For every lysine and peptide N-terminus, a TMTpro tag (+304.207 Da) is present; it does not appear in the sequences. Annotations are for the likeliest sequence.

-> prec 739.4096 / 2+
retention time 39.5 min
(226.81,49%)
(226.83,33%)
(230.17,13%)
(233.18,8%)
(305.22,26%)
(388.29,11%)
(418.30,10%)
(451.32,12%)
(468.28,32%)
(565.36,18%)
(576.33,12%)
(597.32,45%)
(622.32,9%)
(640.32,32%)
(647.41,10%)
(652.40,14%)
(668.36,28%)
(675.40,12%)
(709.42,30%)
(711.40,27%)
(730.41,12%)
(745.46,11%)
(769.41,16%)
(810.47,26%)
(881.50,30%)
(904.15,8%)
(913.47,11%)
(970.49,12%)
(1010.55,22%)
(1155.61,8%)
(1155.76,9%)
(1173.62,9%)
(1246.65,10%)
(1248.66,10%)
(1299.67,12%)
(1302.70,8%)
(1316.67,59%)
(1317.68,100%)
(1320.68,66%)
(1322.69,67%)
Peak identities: y1 +K (451.32) | y3 +GG (565.36) | y4 +S (652.40) | y5 +G (709.42) | y6 +T (810.47) | y7 +A (881.50) | y8 +E (1010.55) | b1 +Y (468.28) | b2 +E (597.32) | b3 +A (668.36) | b4 +T (769.41) | b6 +GS (913.47) | b7 +G (970.49) | parent-H2O++ (730.41) | whole tag (305.22)
Best candidate: YEATGSGGK
Est. probability: 99%
Calculated monoisotopic mass: 1476.8070 Da
Matched intensity: 35%
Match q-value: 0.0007
From protein: Vitamin B12-dependent ribonucleotide reductase (nrdJ, Q6MNP6)
Observed mass: 1476.805 Da

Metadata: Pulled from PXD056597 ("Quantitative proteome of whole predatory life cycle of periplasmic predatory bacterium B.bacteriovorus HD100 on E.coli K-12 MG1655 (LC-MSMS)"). Organism of origin: Bdellovibrio bacteriovorus HD100. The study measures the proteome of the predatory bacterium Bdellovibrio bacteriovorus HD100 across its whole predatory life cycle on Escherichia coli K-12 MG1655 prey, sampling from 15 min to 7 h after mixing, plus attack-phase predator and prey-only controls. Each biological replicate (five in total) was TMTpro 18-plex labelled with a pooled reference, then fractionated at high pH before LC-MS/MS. Sample details: strain: HD100 and K-12 MG1655; material: cell pellet; genotype: wild type; medium: Ca/HEPES buffer. Cleaved with trypsin. MS used: Orbitrap Fusion Lumos.